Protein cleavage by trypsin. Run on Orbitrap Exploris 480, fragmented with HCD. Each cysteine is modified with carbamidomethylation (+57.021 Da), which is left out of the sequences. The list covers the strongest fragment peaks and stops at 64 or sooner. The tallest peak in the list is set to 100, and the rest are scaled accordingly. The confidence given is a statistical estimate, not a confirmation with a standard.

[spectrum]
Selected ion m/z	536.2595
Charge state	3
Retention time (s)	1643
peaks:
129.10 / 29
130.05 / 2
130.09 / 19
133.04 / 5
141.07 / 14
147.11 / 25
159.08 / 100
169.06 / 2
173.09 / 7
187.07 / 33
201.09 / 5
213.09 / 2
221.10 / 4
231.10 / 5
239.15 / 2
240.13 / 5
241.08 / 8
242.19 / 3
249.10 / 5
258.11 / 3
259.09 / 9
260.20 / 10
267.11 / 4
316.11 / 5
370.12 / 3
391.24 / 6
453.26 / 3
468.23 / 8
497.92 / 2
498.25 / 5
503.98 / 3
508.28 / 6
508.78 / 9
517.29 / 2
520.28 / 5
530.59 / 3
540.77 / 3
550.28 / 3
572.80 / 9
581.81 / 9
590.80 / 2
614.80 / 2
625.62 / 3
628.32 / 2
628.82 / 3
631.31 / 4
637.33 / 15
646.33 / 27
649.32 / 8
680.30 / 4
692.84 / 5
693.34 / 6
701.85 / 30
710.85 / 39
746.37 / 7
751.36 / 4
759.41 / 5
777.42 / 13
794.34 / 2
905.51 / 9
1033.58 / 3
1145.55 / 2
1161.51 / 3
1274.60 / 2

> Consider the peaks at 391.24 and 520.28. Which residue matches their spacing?
The gap equals 129.04 and corresponds to glutamate (E), which has a residue mass of 129.04.

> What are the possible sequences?
DAEEEQKKEEMLK
Confidence: 99%
Not ruled out: nothing close

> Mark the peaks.
129.10  y1-H2O
130.09  y1-NH3
147.11  y1
159.08  a2
169.06  b2-H2O
173.09  int. AE-CO
187.07  b2
201.09  int. AE
231.10  int. EE-CO
241.08  int. EE-H2O
242.19  y2-H2O
258.11  int. EQ
259.09  int. EE
260.20  y2
316.11  b3
391.24  y3
453.26  y7 2+
497.92  y12 3+
508.28  y8-H2O 2+
508.78  y8-NH3 2+
517.29  y8 2+
520.28  y4
572.80  y9-H2O 2+
581.81  y9 2+
631.31  y5-H2O
637.33  y10-H2O 2+
646.33  y10 2+
649.32  y5
701.85  y11-H2O 2+
710.85  y11 2+
746.37  y12 2+
759.41  y6-H2O
777.42  y6
905.51  y7
1033.58  y8